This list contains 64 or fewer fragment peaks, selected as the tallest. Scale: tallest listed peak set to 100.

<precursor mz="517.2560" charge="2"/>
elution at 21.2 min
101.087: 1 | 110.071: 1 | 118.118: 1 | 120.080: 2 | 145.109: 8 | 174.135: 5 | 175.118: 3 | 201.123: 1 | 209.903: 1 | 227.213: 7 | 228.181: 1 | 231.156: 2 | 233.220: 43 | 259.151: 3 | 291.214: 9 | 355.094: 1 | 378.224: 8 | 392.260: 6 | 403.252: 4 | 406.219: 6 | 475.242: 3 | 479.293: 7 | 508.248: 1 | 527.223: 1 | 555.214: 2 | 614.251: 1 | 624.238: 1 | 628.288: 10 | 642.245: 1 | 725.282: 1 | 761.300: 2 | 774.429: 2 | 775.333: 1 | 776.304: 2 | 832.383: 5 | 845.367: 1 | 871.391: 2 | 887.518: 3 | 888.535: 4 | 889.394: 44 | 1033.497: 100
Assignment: [+144.1021]-GGFC[+45.9877]STK[+144.1021]
Match confidence: 0.45
Not ruled out: [+144.1021]-GGFC[+45.9877]TSK[+144.1021] (prob. 0.30)
Observed mass: 1032.497 Da
Annotation under the best match:
imm. F 120.080
tag ion 145.109
a1 174.135
a2 231.156
b2 259.151
y1 291.214
a3 378.224
y2 392.260
b3 406.219
y3 479.293
precursor-H2O^2+ 508.248
a4 527.223
b4 555.214
a5 614.251
b5-H2O 624.238
y4 628.288
b5 642.245
b6-H2O 725.282
y6 832.383
precursor 1033.497

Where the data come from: The study covers Triticum aestivum and Triticum turgidum subsp. durum. Amylase/trypsin inhibitors (ATIs) were silenced in common wheat (Bobwhite, by RNAi) and durum wheat (Svevo, by CRISPR-Cas9 editing), and controls and silenced lines were compared by several LC-MS/MS quantitation approaches. In this iTRAQ dataset each durum or common wheat repetition combined the control cultivar (two channels) and one silenced line (two channels) in a 4-plex, fractionated into 12 high-pH fractions. Recorded for this sample: material: wholemeal flour (grain); extract: total extractable protein (50% 1-propanol, Tris-HCl, DTT), tryptic peptides; itraq mix: control cultivar (114, 116) and ATI-silenced line (115, 117). Digest: trypsin. Acquisition instrument: Q Exactive HF.